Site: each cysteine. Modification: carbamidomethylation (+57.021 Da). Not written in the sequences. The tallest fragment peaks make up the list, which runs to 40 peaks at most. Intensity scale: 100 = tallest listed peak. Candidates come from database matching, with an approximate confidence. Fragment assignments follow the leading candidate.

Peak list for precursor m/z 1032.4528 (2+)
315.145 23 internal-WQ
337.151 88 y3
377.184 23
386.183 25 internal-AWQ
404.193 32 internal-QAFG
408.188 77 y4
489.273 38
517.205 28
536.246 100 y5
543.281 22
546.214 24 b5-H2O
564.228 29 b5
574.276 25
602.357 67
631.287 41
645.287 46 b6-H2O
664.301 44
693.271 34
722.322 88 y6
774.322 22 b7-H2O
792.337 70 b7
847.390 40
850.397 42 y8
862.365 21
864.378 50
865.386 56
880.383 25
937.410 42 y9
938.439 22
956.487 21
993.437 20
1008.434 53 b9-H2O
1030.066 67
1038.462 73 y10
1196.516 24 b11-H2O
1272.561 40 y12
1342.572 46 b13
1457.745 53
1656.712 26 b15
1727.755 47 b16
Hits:
  VFDDSVESFTSGAWQAFGN | 99%
Elemental formula: C93H126N22O32
Precursor mass error: +0.1 ppm
Matched intensity: 59%
Residues whose order the peaks leave open: V1-S5, V6-E7, S8-F9, G12-A13, F17-N19

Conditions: The biological material was derived from Arabidopsis thaliana. Conditions of this sample: extract: IgG bead affinity purification, in-gel tryptic digest. Protein digestion was performed with trypsin. The mass spectrometer was maXis.